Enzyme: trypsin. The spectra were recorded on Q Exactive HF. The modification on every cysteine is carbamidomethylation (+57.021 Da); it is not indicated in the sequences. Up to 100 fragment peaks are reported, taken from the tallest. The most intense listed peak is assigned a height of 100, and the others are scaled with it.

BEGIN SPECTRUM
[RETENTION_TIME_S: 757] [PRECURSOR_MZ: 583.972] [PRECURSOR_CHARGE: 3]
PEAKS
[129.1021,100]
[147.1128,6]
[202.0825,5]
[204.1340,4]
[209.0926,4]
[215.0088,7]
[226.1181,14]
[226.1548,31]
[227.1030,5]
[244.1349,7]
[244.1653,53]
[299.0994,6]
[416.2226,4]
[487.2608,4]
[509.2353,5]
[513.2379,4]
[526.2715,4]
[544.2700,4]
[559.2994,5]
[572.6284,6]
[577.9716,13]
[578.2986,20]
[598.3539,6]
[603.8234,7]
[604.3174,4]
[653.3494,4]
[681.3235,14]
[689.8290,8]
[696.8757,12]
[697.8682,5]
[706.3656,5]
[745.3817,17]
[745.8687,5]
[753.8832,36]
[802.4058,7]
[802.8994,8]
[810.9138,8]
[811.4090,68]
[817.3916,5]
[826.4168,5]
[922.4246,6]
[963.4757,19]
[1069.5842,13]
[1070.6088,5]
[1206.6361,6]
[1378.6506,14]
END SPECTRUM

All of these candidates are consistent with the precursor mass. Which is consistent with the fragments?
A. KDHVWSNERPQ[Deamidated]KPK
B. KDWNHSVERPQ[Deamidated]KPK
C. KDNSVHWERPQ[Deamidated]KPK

Answer: C

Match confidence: near certain
Interpreted peaks: y1-H2O (129.1021) | y1 (147.1128) | NS internal (202.0825) | b2-H2O (226.1181) | y2-H2O (226.1548) | b2-NH3 (227.1030) | y2 (244.1653) | b5-H2O (526.2715) | b5 (544.2700) | p-H2O³⁺ (577.9716) | p-NH3³⁺ (578.2986) | y5 (598.3539) | y9²⁺ (603.8234) | y10²⁺ (653.3494) | b6 (681.3235) | b11²⁺ (689.8290) | y11²⁺ (696.8757) | y12-NH3²⁺ (745.3817) | b12²⁺ (753.8832) | b13²⁺ (802.4058) | y13-NH3²⁺ (802.8994) | y13²⁺ (811.4090) | y8 (1069.5842) | y9 (1206.6361) | b11 (1378.6506)